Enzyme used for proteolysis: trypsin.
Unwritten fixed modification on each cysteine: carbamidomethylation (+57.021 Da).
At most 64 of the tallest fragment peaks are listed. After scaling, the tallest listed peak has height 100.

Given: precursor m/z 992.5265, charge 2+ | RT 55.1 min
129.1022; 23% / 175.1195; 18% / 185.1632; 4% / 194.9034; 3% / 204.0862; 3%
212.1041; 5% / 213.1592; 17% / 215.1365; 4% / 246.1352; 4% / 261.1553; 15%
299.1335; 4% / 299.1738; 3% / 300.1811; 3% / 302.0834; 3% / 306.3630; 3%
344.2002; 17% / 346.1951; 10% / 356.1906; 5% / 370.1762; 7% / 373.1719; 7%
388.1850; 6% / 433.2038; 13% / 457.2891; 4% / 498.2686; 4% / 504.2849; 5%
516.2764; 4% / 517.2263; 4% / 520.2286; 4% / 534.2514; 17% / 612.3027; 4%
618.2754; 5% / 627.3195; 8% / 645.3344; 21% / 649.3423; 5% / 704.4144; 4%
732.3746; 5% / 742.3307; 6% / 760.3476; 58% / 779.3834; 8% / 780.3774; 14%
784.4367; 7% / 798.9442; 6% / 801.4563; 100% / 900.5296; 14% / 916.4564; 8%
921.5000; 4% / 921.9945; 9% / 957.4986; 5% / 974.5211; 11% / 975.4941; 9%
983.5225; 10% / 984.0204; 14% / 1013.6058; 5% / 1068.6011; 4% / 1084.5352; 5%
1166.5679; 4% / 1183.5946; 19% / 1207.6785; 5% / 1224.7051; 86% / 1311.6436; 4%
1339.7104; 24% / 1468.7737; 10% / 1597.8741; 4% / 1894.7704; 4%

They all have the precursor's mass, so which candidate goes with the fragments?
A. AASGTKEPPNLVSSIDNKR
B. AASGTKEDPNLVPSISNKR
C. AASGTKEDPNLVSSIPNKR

The answer is B, AASGTKEDPNLVPSISNKR. How many b and y ions does each candidate match? 7 for A, 16 for B and 14 for C.

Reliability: 0.99
Fragment ions:
m/z 175.1195: y1+
m/z 185.1632: internal LV-CO
m/z 212.1041: b3-H2O+
m/z 213.1592: internal LV
m/z 370.1762: b5-H2O+
m/z 373.1719: internal KED
m/z 388.1850: b5+
m/z 498.2686: b6-H2O+
m/z 504.2849: y4+
m/z 516.2764: b6+
m/z 534.2514: b11-NH3++
m/z 627.3195: b7-H2O+
m/z 704.4144: y6+
m/z 732.3746: b15-NH3++
m/z 742.3307: b8-H2O+
m/z 760.3476: b8+
m/z 784.4367: y7-NH3+
m/z 798.9442: y14++
m/z 801.4563: y7+
m/z 900.5296: y8+
m/z 921.5000: y17++
m/z 921.9945: y17++ 13C
m/z 983.5225: parent-H2O++
m/z 984.0204: parent-NH3++
m/z 1013.6058: y9+
m/z 1084.5352: b11+
m/z 1166.5679: b12-NH3+
m/z 1183.5946: b12+
m/z 1207.6785: y11-NH3+
m/z 1224.7051: y11+
m/z 1339.7104: y12+
m/z 1468.7737: y13+